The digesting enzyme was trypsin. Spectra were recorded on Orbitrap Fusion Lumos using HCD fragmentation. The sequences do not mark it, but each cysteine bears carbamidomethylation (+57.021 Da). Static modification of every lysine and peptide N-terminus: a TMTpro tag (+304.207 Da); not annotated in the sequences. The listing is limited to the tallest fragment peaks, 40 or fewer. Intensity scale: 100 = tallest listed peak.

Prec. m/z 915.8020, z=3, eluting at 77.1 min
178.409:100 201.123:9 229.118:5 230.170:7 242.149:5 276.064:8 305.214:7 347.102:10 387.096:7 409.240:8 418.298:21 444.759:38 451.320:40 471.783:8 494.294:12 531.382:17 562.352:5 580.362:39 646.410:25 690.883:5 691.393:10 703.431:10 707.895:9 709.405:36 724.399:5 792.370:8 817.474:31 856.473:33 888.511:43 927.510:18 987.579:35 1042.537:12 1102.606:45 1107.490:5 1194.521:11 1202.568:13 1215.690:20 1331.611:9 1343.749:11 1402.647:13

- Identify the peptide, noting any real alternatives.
  ILDGNAVDLQAECDAFEEK
Probability: 0.99

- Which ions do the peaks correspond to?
  LD-CO internal = 201.123; LD internal = 229.118; LQ internal = 242.149; CD internal = 276.064; whole tag = 305.214; CDA internal = 347.102; b1 = 418.298; y1 = 451.320; b2 = 531.382; y2-H2O = 562.352; y2 = 580.362; b3 = 646.410; y3-H2O = 691.393; b4 = 703.431; y3 = 709.405; b5 = 817.474; y4 = 856.473; b6 = 888.511; y5 = 927.510; b7 = 987.579; y6 = 1042.537; b8 = 1102.606; y7 = 1202.568; b9 = 1215.690; y8 = 1331.611; b10 = 1343.749; y9 = 1402.647

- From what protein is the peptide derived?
  Glucosamine-6-phosphate deaminase 1 (GNPDA1, P46926), residues 106 to 124.

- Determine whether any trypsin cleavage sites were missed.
  None.

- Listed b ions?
  b1, b2, b3, b4, b5, b6, b7, b8, b9 and b10.